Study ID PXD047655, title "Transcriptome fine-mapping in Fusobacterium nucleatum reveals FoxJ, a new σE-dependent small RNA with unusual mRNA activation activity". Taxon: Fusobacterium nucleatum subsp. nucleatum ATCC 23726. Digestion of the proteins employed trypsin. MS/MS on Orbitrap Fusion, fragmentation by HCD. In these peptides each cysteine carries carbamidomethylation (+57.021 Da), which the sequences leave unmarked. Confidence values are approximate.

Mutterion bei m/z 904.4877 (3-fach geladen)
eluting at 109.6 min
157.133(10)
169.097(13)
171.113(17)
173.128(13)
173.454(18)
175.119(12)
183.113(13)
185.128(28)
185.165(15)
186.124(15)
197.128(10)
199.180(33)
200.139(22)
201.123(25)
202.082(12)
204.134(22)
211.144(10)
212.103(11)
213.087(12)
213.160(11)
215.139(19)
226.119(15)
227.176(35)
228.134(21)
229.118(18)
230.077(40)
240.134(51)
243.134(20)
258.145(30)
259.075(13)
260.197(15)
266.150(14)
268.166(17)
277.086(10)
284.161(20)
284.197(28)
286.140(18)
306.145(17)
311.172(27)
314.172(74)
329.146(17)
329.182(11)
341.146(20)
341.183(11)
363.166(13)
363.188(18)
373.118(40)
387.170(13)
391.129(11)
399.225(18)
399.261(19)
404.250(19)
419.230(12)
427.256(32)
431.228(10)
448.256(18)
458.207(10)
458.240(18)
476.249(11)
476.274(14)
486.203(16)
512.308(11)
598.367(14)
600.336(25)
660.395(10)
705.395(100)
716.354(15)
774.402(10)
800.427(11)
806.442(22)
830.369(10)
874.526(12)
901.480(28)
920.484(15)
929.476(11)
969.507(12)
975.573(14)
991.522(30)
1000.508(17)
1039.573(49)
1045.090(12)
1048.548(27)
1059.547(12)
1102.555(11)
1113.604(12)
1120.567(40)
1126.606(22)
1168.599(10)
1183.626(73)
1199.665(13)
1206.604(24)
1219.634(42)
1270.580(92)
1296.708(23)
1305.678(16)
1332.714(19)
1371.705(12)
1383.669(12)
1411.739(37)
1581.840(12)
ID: VTTEKPM(ox)AAILNNLSHTTIAILSEK, probability 90%
Formula: C118H203N31O39S
Precursor mass error: -6.0 ppm
Explained intensity: 11%
Bond coverage: 8 of 24
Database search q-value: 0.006
From protein: ABC transporter, substrate-binding protein, family 5 (oppA3, D5RBV3)
Taxon: Fusobacterium nucleatum
Order not fixed by the main ion series: V1-T2, T3-L14, T18-I19, A20-I21, S23-K25
What each peak is: 173.13: a2+ | 183.11: b2-H2O+ | 201.12: b2+ | 258.15: y2-H2O+ | 284.16: b3-H2O+ | 363.19: y3+ | 476.27: y4+ | 600.34: y11++ | 660.40: y6+ | 800.43: b15++ | 874.53: y8+ | 975.57: y9+ | 1199.67: y11+ | 1581.84: b15-H2O+
Likely also present: ILGIDIGSPLLSMHSVR (2+, m/z 904.50): 175.12: y1+ | 227.18: b2+ | 284.20: b3+ | 512.31: b5+ | 716.35: y6+ | 1039.57: y9+ | 1126.61: y10+ | 1183.63: y11+ | 1296.71: y12+ | 1411.74: y13+